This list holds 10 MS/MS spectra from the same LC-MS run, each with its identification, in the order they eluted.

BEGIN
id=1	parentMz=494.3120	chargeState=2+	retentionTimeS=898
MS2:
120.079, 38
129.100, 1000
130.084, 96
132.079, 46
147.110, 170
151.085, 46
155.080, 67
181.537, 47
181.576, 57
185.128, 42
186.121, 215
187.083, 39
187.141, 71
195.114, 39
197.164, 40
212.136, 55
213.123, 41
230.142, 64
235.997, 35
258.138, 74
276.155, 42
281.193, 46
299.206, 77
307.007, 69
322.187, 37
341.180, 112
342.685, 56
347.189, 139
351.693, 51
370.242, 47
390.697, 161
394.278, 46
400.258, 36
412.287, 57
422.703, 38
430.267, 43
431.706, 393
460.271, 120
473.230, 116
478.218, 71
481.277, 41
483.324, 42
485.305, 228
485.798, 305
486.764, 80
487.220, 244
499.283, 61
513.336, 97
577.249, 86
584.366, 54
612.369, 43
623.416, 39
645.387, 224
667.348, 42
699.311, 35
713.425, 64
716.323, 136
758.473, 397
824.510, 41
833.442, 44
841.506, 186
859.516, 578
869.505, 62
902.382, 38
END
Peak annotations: 129.10 is y1-H2O; 859.52 is y8; 758.47 is y7; 485.80 is parent-NH3^2+; 485.31 is parent-H2O^2+; 645.39 is y6; 841.51 is b8; 147.11 is y1; 347.19 is y3; 460.27 is y4; 130.08 is y1-NH3; 299.21 is int. LGK; 258.14 is y2-H2O; 412.29 is int. LGKI; 212.14 is b2-H2O; 370.24 is int. GKIA; 430.27 is y8^2+; 276.16 is y2; 213.12 is b2-NH3; 623.42 is b6-H2O; 400.26 is b4
Proposed sequence: KTLGKIAEK (0.99)
Molecular formula: C44H82N12O13
From protein: Secretoglobin family 1D member 1 (SCGB1D1, O95968)

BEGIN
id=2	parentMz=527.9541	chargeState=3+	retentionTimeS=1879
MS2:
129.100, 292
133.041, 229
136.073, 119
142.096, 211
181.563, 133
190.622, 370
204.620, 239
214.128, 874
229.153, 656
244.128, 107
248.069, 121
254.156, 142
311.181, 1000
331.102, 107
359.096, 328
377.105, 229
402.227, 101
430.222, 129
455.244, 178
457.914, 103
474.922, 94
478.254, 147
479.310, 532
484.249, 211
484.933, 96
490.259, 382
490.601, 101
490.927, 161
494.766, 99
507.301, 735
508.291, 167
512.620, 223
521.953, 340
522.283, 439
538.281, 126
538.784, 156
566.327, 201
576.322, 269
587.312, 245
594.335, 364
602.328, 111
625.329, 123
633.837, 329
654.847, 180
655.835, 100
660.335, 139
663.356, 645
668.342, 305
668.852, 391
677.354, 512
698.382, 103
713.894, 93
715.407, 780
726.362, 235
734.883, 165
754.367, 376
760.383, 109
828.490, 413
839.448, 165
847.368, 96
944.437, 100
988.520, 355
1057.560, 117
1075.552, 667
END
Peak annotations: 311.18 is b3; 214.13 is b2; 715.41 is y6; 507.30 is b5; 1075.55 is y9; 229.15 is y2; 479.31 is a5; 677.35 is b12^2+; 522.28 is parent-NH3^3+; 828.49 is y7; 754.37 is b7; 594.34 is b6; 988.52 is y8; 521.95 is parent-H2O^3+; 633.84 is b11^2+; 668.34 is b12-H2O^2+; 576.32 is b10^2+; 587.31 is y5; 204.62 is b4^2+; 133.04 is imm. C(cam); 538.78 is y9^2+ isotope; 254.16 is b5^2+; 538.28 is y9^2+; 625.33 is b11-NH3^2+; 248.07 is int. SC(+57.02); 698.38 is y6-NH3; 494.77 is y8^2+
Proposed sequence: RGPPVSC(+57.02)IKRDSPI (0.99)
Molecular formula: C67H116N22O20S
From protein: Lactotransferrin (LTF, P02788)

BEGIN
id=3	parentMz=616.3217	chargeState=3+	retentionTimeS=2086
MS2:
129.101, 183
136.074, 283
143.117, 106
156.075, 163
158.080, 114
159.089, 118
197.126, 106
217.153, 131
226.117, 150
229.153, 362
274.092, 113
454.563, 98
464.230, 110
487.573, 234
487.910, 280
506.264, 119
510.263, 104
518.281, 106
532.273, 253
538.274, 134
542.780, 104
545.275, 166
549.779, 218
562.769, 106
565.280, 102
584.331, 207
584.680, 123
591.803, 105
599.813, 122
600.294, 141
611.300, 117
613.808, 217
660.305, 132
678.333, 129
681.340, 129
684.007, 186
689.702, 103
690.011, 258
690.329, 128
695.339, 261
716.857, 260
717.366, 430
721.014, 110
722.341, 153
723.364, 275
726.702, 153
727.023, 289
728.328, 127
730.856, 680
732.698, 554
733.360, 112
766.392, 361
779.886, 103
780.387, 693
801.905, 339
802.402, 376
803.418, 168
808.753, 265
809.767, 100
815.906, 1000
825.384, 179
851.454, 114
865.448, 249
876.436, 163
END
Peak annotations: 815.91 is b14^2+; 780.39 is b13^2+; 730.86 is b12^2+; 136.07 is imm. Y; 695.34 is b11^2+; 532.27 is b9^2+; 865.45 is b15^2+; 613.81 is b10^2+; 722.34 is b12-NH3^2+; 217.15 is y2
Proposed sequence: GTERQPRTHYYAVAVV (0.90)
Molecular formula: C82H127N25O24
From protein: Lactotransferrin (LTF, P02788)

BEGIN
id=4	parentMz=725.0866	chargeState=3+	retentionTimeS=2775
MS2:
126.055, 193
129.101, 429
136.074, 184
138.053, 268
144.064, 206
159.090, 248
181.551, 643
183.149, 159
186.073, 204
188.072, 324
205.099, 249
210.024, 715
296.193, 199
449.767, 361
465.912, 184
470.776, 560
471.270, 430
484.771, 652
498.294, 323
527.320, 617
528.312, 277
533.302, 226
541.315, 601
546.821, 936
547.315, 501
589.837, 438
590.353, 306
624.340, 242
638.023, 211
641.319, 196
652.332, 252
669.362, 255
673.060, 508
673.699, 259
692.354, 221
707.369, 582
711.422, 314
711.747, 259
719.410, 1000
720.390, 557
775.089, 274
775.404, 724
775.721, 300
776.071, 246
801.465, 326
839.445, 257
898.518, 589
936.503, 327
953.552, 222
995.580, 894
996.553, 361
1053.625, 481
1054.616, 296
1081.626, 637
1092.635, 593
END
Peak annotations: 719.41 is parent-NH3^3+; 546.82 is y9^2+; 995.58 is y8; 484.77 is b8^2+; 1081.63 is b9; 541.32 is b9^2+; 1092.64 is y9; 898.52 is y7; 1053.63 is a9; 589.84 is b10^2+; 449.77 is y7^2+; 801.47 is y6; 498.29 is y8^2+; 136.07 is imm. Y
Proposed sequence: RRPYLPGQLPPPPLYRPR (0.90)
Molecular formula: C102H161N31O22
From protein: Opiorphin prepropeptide (OPRPN, Q99935)

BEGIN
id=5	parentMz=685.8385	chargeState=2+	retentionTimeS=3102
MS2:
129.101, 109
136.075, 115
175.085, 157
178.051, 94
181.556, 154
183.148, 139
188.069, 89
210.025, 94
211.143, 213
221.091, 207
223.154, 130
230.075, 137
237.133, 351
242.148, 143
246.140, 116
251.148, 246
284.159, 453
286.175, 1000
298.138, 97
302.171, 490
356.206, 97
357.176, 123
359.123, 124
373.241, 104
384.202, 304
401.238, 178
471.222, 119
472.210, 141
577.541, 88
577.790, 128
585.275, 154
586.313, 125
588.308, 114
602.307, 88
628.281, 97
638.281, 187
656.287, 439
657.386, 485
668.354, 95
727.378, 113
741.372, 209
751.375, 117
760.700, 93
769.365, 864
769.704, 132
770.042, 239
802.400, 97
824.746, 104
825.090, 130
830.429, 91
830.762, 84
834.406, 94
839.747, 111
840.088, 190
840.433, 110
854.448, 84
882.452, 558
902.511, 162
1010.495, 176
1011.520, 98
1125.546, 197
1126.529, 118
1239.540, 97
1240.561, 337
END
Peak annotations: 769.37 is b7; 882.45 is b8; 656.29 is b6; 251.15 is b2; 741.37 is a7; 1125.55 is b10; 638.28 is b6-H2O; 1010.50 is b9; 585.28 is y5-NH3; 472.21 is y4-NH3; 223.15 is a2; 357.18 is int. LQD; 471.22 is y4-H2O; 246.14 is y2; 628.28 is a6; 602.31 is y5; 854.45 is a8
Proposed sequence: HLSC(+57.02)SALLQDNI (0.99)
Molecular formula: C57H95N17O20S
From protein: Lysozyme C (LYZ, P61626)

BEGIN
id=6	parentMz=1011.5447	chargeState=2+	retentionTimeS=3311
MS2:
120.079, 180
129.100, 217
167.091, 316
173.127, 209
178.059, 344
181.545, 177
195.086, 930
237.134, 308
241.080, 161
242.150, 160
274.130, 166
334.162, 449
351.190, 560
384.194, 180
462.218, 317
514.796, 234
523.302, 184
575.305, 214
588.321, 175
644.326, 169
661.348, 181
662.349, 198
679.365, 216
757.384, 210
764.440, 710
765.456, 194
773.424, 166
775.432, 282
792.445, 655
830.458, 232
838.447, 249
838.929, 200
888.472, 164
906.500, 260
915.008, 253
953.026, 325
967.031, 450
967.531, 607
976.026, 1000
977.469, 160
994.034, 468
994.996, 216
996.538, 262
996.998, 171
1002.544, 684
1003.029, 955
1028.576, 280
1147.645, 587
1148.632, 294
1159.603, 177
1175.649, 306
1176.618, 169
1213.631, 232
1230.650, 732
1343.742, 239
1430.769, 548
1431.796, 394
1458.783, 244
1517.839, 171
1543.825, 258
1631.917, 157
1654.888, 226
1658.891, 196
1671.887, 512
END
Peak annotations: 1003.03 is parent-NH3^2+; 195.09 is b2; 1230.65 is y11; 1002.54 is parent-H2O^2+; 792.45 is b7; 967.53 is b17^2+ isotope; 351.19 is b3; 1430.77 is y13; 1671.89 is y15; 967.03 is b17^2+; 334.16 is b3-NH3; 462.22 is b4-NH3; 167.09 is a2; 1175.65 is b10-NH3; 775.43 is b7-NH3; 1028.58 is b9-NH3; 1543.83 is y14; 1458.78 is b13-NH3; 1343.74 is y12; 514.80 is b9-NH3^2+; 1213.63 is y11-NH3; 1654.89 is y15-NH3; 679.37 is b6; 575.31 is b5-NH3; 662.35 is b6-NH3; 1658.89 is b15-NH3; 523.30 is b9^2+; 661.35 is b6-H2O; 120.08 is imm. F; 588.32 is b10-NH3^2+; 773.42 is b14-NH3^2+; 242.15 is int. QL
Proposed sequence: GHRQLSLPRFPSVSLQEA (0.90)
Molecular formula: C89H144N28O26
From protein: Proline-rich protein 4 (PRR4, Q16378)

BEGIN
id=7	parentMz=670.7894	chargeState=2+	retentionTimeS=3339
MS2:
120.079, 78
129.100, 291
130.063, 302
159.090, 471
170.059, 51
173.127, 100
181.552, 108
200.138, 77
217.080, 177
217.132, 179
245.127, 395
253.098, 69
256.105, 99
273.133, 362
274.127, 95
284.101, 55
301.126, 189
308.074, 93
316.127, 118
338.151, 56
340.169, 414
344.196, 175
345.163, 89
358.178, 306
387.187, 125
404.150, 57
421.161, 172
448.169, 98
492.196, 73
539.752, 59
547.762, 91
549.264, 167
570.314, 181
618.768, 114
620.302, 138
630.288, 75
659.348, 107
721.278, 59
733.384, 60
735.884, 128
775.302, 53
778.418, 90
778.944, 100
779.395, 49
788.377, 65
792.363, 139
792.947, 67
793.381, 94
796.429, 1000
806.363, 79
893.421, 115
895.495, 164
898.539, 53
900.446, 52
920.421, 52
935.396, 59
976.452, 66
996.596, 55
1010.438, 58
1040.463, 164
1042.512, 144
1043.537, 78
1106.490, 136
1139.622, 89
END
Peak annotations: 159.09 is imm. W; 273.13 is a2; 301.13 is b2; 217.08 is y2-H2O; 549.26 is y4; 1040.46 is y8; 620.30 is y5; 1106.49 is b8; 893.42 is y7; 448.17 is b3; 492.20 is int. M(+15.99)C(+57.02)LA; 976.45 is y8-CH4SO; 733.38 is y6; 721.28 is b5; 284.10 is b2-NH3; 775.30 is b6-NH3; 920.42 is b7
Proposed sequence: NWM(+15.99)C(+57.02)LAKWES (0.99)
Molecular formula: C59H85N15O17S2
From protein: Lysozyme C (LYZ, P61626)
Likely interfering peptide: SLPFVPGRVPPSS/2 at m/z 670.37, with 387.19 is y4; 796.43 is y8; 895.50 is y9; 1139.62 is y11

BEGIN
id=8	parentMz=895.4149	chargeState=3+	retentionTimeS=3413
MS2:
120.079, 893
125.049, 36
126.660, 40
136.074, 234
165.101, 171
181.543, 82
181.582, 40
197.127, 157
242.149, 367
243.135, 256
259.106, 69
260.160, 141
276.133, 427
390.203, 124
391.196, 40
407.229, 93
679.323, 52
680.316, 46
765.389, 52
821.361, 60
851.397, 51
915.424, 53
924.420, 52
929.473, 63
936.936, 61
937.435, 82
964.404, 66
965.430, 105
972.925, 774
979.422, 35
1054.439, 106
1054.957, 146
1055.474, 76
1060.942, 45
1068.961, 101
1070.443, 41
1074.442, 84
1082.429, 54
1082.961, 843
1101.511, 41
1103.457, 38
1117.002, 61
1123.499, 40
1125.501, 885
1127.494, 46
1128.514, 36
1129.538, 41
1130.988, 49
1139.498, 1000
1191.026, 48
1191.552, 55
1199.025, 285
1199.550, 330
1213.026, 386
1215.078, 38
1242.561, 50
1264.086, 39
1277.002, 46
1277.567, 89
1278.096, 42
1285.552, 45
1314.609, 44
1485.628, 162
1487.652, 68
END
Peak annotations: 1139.50 is b21^2+; 120.08 is imm. F; 1082.96 is b20^2+; 972.93 is b18^2+; 276.13 is int. FQ; 1213.03 is b22^2+; 242.15 is y2-H2O; 243.14 is y2-NH3; 136.07 is imm. Y; 1485.63 is b14; 260.16 is y2; 390.20 is y3-NH3; 1054.44 is b19^2+; 965.43 is b9; 407.23 is y3; 1074.44 is b20-NH3^2+; 964.40 is b18-NH3^2+; 821.36 is b15^2+; 915.42 is b17^2+; 679.32 is b6; 851.40 is b8; 1242.56 is b11; 1130.99 is b21-NH3^2+; 1314.61 is y11; 1128.51 is b10
Proposed sequence: SGYNTRATNYNAGDRSTDYGIFQI (0.99)
Molecular formula: C115H170N34O41
From protein: Lysozyme C (LYZ, P61626)

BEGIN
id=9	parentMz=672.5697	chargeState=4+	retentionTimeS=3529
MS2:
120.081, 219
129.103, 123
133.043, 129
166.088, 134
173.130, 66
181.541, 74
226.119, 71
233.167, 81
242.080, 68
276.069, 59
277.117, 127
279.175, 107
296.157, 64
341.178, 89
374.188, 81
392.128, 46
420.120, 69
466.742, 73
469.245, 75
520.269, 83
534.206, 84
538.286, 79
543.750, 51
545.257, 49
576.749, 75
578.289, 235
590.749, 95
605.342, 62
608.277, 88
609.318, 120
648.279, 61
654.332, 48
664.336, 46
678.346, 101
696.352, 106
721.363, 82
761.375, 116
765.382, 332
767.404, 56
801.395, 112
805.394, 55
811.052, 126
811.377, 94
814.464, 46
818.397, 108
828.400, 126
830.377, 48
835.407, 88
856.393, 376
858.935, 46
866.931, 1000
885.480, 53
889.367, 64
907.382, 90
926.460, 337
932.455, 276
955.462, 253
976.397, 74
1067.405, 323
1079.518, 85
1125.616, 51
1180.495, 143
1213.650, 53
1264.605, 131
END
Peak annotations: 866.93 is y15^2+; 856.39 is b7; 932.46 is y7; 955.46 is b8; 578.29 is y15^3+; 120.08 is imm. F; 1264.61 is y10; 609.32 is b5; 818.40 is y14^2+; 696.35 is b6; 678.35 is b6-H2O; 608.28 is y4; 835.41 is y6; 1079.52 is y8; 520.27 is b4-H2O; 721.36 is y5; 538.29 is b4; 469.25 is int. PGADK; 296.16 is b5-H2O^2+
Proposed sequence: RFFSASC(+57.02)VPGADKGQFPNLC(+57.02)RLC(+57.02) (0.90)
Molecular formula: C116H179N35O33S3
From protein: Lactotransferrin (LTF, P02788)

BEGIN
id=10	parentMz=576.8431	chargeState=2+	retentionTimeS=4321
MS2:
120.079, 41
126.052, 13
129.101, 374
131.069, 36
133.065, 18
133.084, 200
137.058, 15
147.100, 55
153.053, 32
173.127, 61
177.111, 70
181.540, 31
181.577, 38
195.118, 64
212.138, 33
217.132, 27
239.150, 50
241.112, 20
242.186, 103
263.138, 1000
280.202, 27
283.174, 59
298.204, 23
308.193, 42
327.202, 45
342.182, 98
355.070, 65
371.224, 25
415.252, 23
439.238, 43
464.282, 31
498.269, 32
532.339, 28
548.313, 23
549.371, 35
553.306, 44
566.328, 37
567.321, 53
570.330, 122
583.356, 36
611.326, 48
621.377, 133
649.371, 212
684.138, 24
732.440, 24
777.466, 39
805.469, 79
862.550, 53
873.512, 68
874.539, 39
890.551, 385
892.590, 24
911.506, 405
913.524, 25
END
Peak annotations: 263.14 is y2; 911.51 is y8; 890.55 is b8; 649.37 is int. PPFPPI; 570.33 is y5; 242.19 is b2; 342.18 is int. PPF; 862.55 is a8; 439.24 is int. PPFP; 120.08 is imm. F; 777.47 is b7; 566.33 is b5-NH3; 583.36 is b5
Proposed sequence: LKPPFPPIPF (0.90)
Molecular formula: C61H89N11O11
From protein: Opiorphin prepropeptide (OPRPN, Q99935)

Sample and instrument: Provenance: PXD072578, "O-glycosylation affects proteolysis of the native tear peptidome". Sample origin: Homo sapiens. Tear proteins reduced (DTT) and alkylated (IAA), passed through 10 kDa filter; filtrate peptides desalted on Strata-X SPE; nanoLC on Ultimate3000 with Orbitrap Eclipse, HCD-product-dependent ETD/EThcD; Byonic search. The sample: material: tear fluid; extract: endogenous peptides (10 kDa filtrate). These peptides were analyzed without prior protease digestion. Fragmentation: HCD; instrument: Orbitrap Eclipse.